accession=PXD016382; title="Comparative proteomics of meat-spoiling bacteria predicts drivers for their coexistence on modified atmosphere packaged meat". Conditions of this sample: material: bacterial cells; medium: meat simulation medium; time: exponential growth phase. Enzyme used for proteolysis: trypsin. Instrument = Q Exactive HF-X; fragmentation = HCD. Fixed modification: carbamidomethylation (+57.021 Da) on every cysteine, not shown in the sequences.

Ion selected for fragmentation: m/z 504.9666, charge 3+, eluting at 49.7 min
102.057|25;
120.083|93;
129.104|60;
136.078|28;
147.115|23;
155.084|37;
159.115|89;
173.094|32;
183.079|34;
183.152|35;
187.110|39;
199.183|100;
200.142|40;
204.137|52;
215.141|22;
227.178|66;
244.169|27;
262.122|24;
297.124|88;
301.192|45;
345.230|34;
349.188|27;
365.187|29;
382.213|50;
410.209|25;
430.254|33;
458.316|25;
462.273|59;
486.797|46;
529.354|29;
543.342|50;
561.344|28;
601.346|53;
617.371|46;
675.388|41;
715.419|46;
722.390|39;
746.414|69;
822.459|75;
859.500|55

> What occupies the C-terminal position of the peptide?
Lysine, written K.

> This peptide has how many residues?
The peptide has 14 residues.

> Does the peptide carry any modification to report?
No, nothing to report.

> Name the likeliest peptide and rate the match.
EANILLIEGIKDGK
Probability correct: 99%

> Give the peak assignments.
* 297.124 = b_3-H2O
* 746.414 = y_7
* 129.104 = y_1-H2O
* 859.500 = y_8
* 204.137 = y_2
* 543.342 = y_10++
* 486.797 = y_9++
* 617.371 = y_6
* 187.110 = y_2-NH3
* 183.079 = b_2-H2O
* 430.254 = y_8++
* 173.094 = a_2
* 102.057 = a_1
* 410.209 = b_4-H2O
* 147.115 = y_1

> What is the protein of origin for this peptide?
tRNA1(Val) (Adenine(37)-N6)-methyltransferase (MX635_01600, A0AAW8R5L3, Carnobacterium divergens), residues 206 to 219 (shared; other genes: 2).